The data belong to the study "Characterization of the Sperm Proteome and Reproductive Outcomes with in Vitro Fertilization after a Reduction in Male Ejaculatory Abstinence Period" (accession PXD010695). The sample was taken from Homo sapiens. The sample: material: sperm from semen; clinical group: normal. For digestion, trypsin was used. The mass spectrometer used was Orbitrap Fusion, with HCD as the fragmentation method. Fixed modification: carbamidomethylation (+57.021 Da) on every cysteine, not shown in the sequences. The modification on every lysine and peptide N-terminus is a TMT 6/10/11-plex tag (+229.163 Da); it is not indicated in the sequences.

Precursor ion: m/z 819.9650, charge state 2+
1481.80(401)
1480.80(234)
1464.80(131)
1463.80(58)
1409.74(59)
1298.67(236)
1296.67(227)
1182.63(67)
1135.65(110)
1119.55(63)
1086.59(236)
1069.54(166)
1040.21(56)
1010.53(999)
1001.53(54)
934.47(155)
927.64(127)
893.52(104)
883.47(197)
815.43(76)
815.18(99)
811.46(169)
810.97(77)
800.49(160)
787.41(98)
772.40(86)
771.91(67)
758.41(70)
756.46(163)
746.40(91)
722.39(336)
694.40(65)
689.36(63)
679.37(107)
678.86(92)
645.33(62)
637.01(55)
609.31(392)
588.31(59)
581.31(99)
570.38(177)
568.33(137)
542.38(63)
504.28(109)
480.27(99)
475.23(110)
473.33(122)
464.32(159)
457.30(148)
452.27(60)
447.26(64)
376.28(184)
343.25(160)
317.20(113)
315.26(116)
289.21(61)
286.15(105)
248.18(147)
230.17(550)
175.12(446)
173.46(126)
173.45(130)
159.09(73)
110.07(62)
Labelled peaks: 175.12 y1 +R, 504.28 y4 +ITD, 746.40 y6 +LE, 883.47 y7 +H, 1069.54 y8 +W, 1182.63 y9 +L, 1296.67 y10 +N, 343.25 b1 +I, 457.30 b2 +N, 570.38 b3 +L, 756.46 b4 +W, 893.52 b5 +H, 447.26 b5 2+, 1135.65 b7 +LE, 568.33 b7 2+, 1464.80 b10 +ITD, 315.26 a1, 542.38 a3, 811.46 precursor-NH3 2+, 110.07 Imm-H, 159.09 Imm-W, 230.17 cleaved tag
Interpretation: INLWHLEITDR
Probability correct: 0.99
Monoisotopic mass: 1637.9092 Da
Precursor mass error: +3.8 ppm
Share of listed intensity explained: 36%
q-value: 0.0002
Precursor neutral mass: 1637.915 Da
Order not fixed by the main ion series: L6-E7, I8-D10